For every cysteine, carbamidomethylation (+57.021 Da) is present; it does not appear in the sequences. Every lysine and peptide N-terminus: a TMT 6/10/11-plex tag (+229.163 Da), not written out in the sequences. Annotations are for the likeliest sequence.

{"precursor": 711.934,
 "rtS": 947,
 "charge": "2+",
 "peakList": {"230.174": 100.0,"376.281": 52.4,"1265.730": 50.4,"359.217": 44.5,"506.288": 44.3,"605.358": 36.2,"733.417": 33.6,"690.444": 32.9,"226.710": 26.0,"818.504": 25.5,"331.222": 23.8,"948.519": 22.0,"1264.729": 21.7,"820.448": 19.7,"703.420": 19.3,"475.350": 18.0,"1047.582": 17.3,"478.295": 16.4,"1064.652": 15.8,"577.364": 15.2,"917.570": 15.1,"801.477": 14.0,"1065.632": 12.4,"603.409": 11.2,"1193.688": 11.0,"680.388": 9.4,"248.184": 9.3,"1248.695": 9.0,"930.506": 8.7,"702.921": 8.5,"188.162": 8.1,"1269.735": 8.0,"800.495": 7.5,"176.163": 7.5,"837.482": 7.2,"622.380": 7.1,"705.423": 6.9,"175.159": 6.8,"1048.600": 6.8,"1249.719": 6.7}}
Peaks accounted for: 376.28 (y1), 475.35 (y2), 603.41 (y3), 690.44 (y4), 818.50 (y5), 917.57 (y6), 1064.65 (y7), 359.22 (b1), 506.29 (b2), 605.36 (b3), 733.42 (b4), 820.45 (b5), 948.52 (b6), 1047.58 (b7), 800.50 (y5-H2O), 801.48 (y5-NH3), 930.51 (b6-H2O), 331.22 (a1), 478.30 (a2), 577.36 (a3), 705.42 (a4), 702.92 (prec-H2O++), 703.42 (prec-NH3++), 230.17 (whole tag), 1048.60 (b7 M+1)
Putative IDs:
#1 EFVQSQVK (prob. 0.99)
Mods: only the fixed ones
Calculated mass: 1421.8284 Da
Bond coverage: 7 of 7
Precursor neutral mass: 1421.853 Da

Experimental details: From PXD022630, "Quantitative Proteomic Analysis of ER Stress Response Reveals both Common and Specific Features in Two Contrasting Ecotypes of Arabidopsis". Species of origin: Arabidopsis thaliana. Conditions of this sample: material: whole seedlings. The peptides come from proteins digested with trypsin. The measurements used Q Exactive as the mass spectrometer and HCD for fragmentation.